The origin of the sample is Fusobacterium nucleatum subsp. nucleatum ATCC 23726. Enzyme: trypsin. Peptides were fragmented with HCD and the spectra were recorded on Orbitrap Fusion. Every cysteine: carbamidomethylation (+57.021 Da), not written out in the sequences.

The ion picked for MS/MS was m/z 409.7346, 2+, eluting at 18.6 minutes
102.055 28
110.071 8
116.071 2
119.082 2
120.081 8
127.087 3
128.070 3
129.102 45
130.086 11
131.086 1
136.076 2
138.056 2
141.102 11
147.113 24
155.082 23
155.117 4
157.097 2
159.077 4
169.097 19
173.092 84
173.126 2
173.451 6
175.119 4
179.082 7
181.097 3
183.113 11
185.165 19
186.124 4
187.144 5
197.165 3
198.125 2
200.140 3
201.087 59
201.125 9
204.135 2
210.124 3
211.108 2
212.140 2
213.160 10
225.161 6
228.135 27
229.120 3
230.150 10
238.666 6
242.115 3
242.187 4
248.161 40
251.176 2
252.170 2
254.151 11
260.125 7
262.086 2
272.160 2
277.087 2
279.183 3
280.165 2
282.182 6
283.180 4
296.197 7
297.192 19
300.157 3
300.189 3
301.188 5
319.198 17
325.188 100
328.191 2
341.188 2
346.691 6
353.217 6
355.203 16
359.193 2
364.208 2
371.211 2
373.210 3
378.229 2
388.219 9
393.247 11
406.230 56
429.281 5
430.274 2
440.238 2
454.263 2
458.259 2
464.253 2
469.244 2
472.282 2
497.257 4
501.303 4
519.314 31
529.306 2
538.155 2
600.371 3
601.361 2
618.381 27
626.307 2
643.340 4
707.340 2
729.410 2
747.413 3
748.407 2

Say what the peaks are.
Imm-E (102.055), y(1)-H2O (129.102), y(1)-NH3 (130.086), y(1) (147.113), int(SA) (159.077), a(2) (173.092), int(IS-H2O) (183.113), int(VI-CO) (185.165), b(2) (201.087), int(IS) (201.125), int(EV-H2O) (211.108), int(VI) (213.160), int(EV) (229.120), y(2)-H2O (230.150), int(SAT-H2O) (242.115), y(2) (248.161), int(SAT) (260.125), a(3) (272.160), b(3) (300.157), y(3)-H2O (301.188), y(3) (319.198), int(ISAT) (373.210), y(4)-H2O (388.219), y(4) (406.230), y(5)-H2O (501.303), y(5) (519.314), y(6)-H2O (600.371), y(6)-NH3 (601.361), y(6) (618.381), y(7)-H2O (729.410)

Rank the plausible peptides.
AEVISATK [0.99]

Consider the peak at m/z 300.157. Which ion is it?
m/z 300.157 represents b(3), namely the first 3 residues (AEV), charge 1+.

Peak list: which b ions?
b2 and b3.

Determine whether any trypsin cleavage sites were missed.
The peptide contains none.

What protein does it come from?
Ion-translocating oxidoreductase complex subunit B (rnfB, D5RF75), residues 266 to 273.